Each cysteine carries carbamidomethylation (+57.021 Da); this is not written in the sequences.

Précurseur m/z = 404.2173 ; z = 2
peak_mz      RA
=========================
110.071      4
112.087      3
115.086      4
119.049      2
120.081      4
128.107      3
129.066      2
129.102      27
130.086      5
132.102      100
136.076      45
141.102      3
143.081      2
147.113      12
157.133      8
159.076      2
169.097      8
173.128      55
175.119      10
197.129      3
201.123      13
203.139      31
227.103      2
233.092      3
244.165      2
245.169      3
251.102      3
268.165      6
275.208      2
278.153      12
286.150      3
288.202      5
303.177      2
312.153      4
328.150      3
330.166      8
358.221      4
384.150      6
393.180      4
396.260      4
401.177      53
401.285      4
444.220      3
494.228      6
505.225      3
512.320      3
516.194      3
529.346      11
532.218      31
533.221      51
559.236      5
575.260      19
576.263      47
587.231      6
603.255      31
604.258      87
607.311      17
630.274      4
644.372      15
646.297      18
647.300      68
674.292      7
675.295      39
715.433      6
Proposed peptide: TVLTDMK - favoured, 80% / something else - outside chance, 20%
Interpreted peaks: 147.113 y(1), 278.153 y(2), 393.180 y(3), 494.228 y(4), 607.311 y(5), 201.123 b(2), 129.102 y(1)-H2O, 130.086 y(1)-NH3, 173.128 a(2)

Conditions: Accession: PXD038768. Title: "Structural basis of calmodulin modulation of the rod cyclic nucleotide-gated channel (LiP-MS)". The analysed material came from Bos taurus. Sample details: material: rod outer segment membranes. For digestion, trypsin was used. Spectra were recorded on Orbitrap Exploris 480 using HCD fragmentation.